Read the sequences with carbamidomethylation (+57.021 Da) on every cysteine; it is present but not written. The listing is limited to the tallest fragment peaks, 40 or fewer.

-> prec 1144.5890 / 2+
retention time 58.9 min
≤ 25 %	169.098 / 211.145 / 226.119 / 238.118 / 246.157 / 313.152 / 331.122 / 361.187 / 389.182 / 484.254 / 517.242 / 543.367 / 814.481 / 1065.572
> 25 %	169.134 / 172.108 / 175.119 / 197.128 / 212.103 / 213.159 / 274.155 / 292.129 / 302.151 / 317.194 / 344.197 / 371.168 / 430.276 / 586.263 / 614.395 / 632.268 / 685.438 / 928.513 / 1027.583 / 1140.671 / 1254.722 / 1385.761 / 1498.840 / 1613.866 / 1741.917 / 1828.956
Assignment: GTPGFSGADLMNLVNEAALLAAR
Estimated confidence: 0.99
Competing matches: none
Formula: C99H162N28O32S
Monoisotopic mass: 2287.1631 Da
Precursor mass error: +0.2 ppm
Matched intensity: 72%
Cleavages seen: 19 of 22
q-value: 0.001
Precursor neutral mass: 2287.163 Da
Matched peaks: 175.12 y1; 213.16 internal LV; 238.12 b3-H2O; 246.16 y2; 292.13 internal GFS; 302.15 internal PGF; 313.15 b4; 317.19 y3; 331.12 internal SGAD; 389.18 internal PGFS; 430.28 y4; 517.24 internal PGFSGA; 543.37 y5; 586.26 b7-H2O; 614.40 y6; 685.44 y7; 814.48 y8; 928.51 y9; 1027.58 y10; 1065.57 y21++; 1140.67 y11; 1254.72 y12; 1385.76 y13; 1498.84 y14; 1613.87 y15; 1741.92 y17; 1828.96 y18

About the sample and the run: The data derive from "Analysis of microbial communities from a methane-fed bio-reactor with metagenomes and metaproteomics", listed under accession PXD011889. Urea lysis with sonication, reduction/alkylation, two-step trypsin digestion, high-pH reverse-phase fractionation pooled into four fractions; nanoLC (EASY-nLC 1000) C18 gradient, NSI, Q Exactive Plus data-dependent MS/MS (top 20). Recorded for this sample: organism: bioreactor microbial community (Methylocystis, Pseudoxanthomonas, Meiothermus); treatment: methane with selenate as electron acceptor. The digest was prepared with trypsin. Fragmentation by HCD; spectra measured on Q Exactive Plus.